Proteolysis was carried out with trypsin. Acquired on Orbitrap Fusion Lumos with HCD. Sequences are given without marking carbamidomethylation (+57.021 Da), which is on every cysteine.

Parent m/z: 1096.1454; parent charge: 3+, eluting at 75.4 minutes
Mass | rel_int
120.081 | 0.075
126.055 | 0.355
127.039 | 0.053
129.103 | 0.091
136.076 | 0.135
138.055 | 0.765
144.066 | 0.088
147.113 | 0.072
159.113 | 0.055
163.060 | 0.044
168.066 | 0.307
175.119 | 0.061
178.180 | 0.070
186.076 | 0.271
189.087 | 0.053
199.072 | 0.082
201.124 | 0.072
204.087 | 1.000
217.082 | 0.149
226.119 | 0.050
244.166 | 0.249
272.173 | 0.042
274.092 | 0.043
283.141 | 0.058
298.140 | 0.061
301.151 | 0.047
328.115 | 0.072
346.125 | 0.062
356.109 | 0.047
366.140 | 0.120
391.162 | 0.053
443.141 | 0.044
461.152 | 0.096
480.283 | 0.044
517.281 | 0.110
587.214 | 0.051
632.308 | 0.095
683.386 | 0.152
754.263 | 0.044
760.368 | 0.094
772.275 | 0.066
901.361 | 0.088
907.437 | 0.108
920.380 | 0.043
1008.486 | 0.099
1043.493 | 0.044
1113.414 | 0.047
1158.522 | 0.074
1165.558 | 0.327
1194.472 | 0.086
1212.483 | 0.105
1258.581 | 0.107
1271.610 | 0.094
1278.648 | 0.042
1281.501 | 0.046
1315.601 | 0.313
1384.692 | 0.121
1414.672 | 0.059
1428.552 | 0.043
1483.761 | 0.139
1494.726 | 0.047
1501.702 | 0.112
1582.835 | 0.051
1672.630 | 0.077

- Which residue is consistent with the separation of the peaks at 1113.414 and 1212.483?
  Peak-to-peak difference 99.069; matches valine (V), residue mass 99.068.

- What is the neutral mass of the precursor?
  3285.414 Da. Working: subtract the proton mass 1.00728 from the m/z, then multiply by 3.

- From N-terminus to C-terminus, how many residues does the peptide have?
  The peptide has 29 residues.

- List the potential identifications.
  ESESSDHPPM(ox)VSEEDISVGYSTFQDCLPK - 98%

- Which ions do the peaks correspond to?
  {"imm. F": 120.081, "y1-H2O": 129.103, "imm. Y": 136.076, "y1": 147.113, "a2": 189.087, "b2-H2O": 199.072, "b2": 217.082, "y2": 244.166, "b3-H2O": 328.115, "b3": 346.125, "int FQD": 391.162, "int SEED": 461.152, "y4": 517.281, "y5": 632.308, "b7-H2O": 754.263, "y6": 760.368, "b7": 772.275, "y7": 907.437, "y8": 1008.486, "b10": 1113.414, "b11-H2O": 1194.472, "b11": 1212.483, "y10": 1258.581, "b12-H2O": 1281.501, "y11": 1315.601, "y12": 1414.672, "b13": 1428.552, "y13": 1501.702, "b15": 1672.630}

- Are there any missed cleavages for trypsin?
  No.